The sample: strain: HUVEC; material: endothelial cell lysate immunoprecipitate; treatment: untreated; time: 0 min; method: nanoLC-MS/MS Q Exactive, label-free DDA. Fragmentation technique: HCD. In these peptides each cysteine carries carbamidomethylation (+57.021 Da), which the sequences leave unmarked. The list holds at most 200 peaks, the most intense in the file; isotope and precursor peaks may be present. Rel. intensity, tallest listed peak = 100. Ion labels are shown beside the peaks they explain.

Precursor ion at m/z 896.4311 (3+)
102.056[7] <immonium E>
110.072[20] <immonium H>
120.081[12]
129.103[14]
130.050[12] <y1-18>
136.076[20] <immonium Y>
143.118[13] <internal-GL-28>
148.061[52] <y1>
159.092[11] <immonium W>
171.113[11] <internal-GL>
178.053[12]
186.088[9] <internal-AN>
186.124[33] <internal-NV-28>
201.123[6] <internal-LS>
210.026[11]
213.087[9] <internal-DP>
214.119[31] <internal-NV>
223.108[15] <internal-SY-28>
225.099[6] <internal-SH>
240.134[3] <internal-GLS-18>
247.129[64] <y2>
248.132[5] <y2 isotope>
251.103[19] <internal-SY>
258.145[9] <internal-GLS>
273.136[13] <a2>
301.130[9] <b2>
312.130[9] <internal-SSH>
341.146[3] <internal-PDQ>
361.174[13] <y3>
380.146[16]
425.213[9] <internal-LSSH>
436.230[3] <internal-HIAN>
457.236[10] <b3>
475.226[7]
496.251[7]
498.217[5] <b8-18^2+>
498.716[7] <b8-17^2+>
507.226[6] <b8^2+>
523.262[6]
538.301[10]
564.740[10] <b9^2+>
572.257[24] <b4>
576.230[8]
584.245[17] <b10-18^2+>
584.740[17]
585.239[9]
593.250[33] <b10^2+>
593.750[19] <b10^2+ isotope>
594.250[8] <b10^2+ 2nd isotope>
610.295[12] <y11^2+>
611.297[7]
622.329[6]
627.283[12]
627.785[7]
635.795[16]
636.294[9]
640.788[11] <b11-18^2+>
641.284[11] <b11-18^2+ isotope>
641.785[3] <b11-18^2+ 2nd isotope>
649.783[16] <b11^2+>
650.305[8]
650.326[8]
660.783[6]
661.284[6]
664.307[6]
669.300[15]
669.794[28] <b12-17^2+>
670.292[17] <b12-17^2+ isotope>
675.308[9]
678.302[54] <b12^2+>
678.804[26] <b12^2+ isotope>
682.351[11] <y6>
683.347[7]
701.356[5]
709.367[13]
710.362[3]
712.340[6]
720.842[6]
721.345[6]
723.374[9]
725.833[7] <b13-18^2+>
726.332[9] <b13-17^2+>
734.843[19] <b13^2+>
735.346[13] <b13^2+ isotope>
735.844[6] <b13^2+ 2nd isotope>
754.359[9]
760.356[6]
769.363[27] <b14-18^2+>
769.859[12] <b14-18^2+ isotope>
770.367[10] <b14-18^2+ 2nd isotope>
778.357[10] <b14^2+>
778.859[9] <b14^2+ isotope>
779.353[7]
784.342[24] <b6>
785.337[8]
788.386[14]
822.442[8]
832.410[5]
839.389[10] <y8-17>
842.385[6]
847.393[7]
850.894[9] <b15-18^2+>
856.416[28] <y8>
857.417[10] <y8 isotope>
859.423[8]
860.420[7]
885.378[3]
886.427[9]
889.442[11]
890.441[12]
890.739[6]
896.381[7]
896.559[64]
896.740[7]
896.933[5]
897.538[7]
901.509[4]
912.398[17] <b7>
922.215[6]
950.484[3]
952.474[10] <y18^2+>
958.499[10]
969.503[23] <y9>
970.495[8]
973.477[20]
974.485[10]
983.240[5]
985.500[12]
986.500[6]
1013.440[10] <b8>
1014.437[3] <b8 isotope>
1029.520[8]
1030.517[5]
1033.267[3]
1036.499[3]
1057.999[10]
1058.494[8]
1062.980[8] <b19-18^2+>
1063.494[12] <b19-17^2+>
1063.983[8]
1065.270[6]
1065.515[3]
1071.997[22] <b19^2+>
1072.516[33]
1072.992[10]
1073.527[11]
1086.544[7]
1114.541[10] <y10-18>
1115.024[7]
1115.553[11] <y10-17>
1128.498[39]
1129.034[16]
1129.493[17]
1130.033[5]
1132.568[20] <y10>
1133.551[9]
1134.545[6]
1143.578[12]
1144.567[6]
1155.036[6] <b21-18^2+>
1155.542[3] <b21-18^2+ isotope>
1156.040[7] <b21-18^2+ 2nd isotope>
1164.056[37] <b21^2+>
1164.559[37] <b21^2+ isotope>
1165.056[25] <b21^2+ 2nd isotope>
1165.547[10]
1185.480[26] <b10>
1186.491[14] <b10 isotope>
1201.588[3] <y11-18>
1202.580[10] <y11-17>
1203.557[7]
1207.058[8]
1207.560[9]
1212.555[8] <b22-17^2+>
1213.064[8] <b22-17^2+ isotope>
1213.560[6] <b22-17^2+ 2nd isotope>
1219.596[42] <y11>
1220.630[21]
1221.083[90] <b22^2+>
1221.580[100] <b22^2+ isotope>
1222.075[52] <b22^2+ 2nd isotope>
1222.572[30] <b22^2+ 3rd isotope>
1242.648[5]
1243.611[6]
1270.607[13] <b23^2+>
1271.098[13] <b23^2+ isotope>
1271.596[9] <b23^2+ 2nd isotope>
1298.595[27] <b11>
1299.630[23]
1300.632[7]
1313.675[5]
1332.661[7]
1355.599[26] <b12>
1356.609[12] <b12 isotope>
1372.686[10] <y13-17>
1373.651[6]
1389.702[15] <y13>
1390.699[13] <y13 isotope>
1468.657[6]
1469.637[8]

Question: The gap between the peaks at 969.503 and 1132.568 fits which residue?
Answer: Delta = 163.065; match: tyrosine (Y) (residue mass 163.063).

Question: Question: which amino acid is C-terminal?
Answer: Glutamate, symbol E.

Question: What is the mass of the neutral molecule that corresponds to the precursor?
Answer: Take the m/z, subtract 1.00728, multiply what remains by 3, and you get 2686.271 Da.

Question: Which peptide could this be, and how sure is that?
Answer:
#1 NWRDPDQTDGLGLSYLSSHIANVE	0.99

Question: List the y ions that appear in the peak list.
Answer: y1, y2, y3, y6, y8, y9, y10, y11, y13 and y18.